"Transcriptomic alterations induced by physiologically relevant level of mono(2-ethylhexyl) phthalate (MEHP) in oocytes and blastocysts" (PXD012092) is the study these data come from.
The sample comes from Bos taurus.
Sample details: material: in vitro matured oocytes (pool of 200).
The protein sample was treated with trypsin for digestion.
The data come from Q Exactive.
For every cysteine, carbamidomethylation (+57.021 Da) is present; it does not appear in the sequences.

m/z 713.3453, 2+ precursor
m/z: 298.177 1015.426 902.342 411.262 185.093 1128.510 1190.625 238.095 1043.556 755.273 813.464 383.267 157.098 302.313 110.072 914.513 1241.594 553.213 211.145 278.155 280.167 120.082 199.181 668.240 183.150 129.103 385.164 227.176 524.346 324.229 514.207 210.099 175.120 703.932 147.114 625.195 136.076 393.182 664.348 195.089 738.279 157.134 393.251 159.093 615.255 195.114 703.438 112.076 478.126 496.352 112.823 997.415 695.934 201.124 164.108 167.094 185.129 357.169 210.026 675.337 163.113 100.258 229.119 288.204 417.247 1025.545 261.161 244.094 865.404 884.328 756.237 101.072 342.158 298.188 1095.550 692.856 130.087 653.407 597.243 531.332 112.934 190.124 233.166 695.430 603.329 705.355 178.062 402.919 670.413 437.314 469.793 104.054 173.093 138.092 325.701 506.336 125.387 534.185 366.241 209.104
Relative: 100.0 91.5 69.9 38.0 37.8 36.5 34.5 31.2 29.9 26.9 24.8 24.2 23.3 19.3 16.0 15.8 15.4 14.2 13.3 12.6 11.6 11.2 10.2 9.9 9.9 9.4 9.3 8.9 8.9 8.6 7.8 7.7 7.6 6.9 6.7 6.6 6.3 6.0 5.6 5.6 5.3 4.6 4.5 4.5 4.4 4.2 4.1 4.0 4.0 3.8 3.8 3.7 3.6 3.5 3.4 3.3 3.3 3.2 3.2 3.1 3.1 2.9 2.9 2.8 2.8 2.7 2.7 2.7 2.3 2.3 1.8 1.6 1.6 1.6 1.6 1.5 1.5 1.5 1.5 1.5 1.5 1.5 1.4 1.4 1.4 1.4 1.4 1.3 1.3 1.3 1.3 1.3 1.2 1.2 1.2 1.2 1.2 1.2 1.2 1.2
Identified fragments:
104.054  imm M
120.082  imm F
129.103  y1-H2O+
130.087  y1-NH3+
147.114  y1+
157.098  a2+
183.150  int PL-CO
185.093  b2+
199.181  int LI-CO
211.145  int PL
227.176  int LI
233.166  int IF-CO
261.161  int IF
278.155  y2+
280.167  b3-H2O+
298.177  b3+
324.229  int PLI
383.267  a4+
393.182  y3+
393.251  b4-H2O+
411.262  b4+
437.314  int PLII
478.126  int SDCD
496.352  a5+
506.336  b5-H2O+
524.346  b5+
553.213  y4+
653.407  b6-H2O+
668.240  y5+
755.273  y6+
884.328  y7-H2O+
902.342  y7+
997.415  y8-H2O+
1015.426  y8+
1128.510  y9+
1241.594  y10+
Sequences that fit:
1. SPLIIFSDCDMK | high
Modifications: only the fixed ones
Matched intensity: 64%
Taxon: Bos taurus
Neutral mass: 1424.676 Da